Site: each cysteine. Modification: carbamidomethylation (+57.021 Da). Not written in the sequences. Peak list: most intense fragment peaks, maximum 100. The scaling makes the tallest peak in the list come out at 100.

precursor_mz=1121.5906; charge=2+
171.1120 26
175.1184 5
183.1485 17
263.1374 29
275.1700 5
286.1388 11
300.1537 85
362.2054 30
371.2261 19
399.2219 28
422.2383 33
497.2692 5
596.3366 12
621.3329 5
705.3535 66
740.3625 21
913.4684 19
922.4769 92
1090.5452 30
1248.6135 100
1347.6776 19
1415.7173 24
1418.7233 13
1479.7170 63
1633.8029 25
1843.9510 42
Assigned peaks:
y3	275.1700
y4	422.2383
y7	705.3535
y11	1090.5452
y13	1248.6135
y14	1347.6776
y15	1418.7233
y18	1633.8029
y20	1843.9510
y20^2+	922.4769
b2	171.1120
b3	300.1537
b4	399.2219
y20-18^2+	913.4684
a4	371.2261
int(GEV)	286.1388
int(PIGGTA)	497.2692
Putative peptide: LGEVPIGGTAVGTGLNTPADFGAK
Probability: 0.90
Elemental formula: C99H160N26O33
Cleavages seen: 11 of 23
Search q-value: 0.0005
Order not fixed by the main ion series: L1-G2, P5-I6, G7-T9, G12-T13, G14-T17, P18-D20, G22-K24

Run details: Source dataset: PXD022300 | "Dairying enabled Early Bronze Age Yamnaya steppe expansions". Ancient dental calculus from individuals of the western Eurasian steppe, from the Eneolithic to the Late Bronze Age, was analysed by shotgun palaeoproteomics. The aim was to detect dietary milk proteins and their animal source, and to test whether dairying began at the start of the Early Bronze Age. Each run is one individual's calculus extract. Sample details: organism: Homo sapiens; material: dental calculus (ancient). Protease used: trypsin. The experiment used Q Exactive HF as its mass spectrometer.